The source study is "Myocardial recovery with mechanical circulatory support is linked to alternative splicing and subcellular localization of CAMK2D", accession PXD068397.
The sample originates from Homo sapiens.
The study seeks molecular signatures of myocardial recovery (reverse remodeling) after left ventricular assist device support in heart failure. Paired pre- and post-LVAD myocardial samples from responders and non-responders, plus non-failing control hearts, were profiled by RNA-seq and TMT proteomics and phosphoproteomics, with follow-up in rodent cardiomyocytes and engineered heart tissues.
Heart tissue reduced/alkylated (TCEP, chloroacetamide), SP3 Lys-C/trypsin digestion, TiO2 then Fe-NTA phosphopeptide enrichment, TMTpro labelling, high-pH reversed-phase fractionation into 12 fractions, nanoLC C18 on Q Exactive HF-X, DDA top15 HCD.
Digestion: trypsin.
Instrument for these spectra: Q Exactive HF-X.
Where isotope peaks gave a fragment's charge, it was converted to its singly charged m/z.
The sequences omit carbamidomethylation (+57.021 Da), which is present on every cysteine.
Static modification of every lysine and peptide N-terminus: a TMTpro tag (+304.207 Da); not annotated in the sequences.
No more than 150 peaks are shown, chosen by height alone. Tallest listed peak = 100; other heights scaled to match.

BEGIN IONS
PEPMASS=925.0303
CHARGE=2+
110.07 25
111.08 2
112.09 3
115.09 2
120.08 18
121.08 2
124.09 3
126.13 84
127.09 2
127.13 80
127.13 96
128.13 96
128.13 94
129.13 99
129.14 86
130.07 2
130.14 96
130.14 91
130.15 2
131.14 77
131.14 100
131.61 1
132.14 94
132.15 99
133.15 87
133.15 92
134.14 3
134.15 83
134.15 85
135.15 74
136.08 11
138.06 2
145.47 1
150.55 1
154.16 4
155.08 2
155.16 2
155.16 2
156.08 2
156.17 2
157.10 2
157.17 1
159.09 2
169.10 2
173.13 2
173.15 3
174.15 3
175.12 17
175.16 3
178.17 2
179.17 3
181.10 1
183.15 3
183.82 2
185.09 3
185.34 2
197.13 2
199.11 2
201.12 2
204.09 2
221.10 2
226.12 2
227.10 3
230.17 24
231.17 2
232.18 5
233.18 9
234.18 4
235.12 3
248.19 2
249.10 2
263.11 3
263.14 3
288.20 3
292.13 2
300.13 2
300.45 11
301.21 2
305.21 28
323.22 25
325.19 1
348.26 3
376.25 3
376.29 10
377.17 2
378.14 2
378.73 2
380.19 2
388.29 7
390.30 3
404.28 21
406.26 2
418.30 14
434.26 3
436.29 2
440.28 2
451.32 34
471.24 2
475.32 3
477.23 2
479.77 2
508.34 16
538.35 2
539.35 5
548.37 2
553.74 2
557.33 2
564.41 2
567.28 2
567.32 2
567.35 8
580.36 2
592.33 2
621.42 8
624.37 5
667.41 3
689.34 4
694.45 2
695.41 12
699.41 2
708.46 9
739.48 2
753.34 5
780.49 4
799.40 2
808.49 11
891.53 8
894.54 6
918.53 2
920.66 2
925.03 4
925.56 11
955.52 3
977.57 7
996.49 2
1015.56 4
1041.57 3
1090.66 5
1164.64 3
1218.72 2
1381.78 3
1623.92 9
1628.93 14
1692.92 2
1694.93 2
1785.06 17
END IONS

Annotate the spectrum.
y1 at 451.32, y2 at 508.34, y3 at 621.42, y4 at 708.46, y5 at 894.54, y6 at 1041.57, b1 at 404.28, b2 at 567.35, b3 at 624.37, b4 at 695.41, b5 at 808.49, b6 at 955.52, y6-CH4SO at 977.57, y7-CH4SO at 1090.66, y9-CH4SO at 1218.72, y10-CH4SO at 1381.78, b6-CH4SO at 891.53, b8-CH4SO at 1164.64, a1 at 376.29, a2 at 539.35, a4 at 667.41, a5 at 780.49, precursor 2+ at 925.03, internal-YGA at 292.13, immonium Y at 136.08, immonium W at 159.09, cleaved tag at 305.21, tag reporter at 126.13, tag reporter at 127.13, tag reporter at 127.13, tag reporter at 128.13, tag reporter at 128.13, tag reporter at 129.13, tag reporter at 129.14, tag reporter at 130.14, tag reporter at 130.14, tag reporter at 130.15, tag reporter at 131.14, tag reporter at 131.14, tag reporter at 132.14, tag reporter at 132.15, tag reporter at 133.15, tag reporter at 133.15, tag reporter at 134.14, tag reporter at 134.15, tag reporter at 134.15, tag reporter at 135.15

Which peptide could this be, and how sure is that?
VYGALM[Oxidation]WSLGK
Probability correct: 0.99
Next best: none in contention

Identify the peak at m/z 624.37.
m/z 624.37 corresponds to b3, i.e. the first 3 residues (VYG), charge 1+.

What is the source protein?
EH domain-containing protein 3 (EHD3, Q9NZN3), residues 232 to 242 (not unique: other genes encoding it, 2).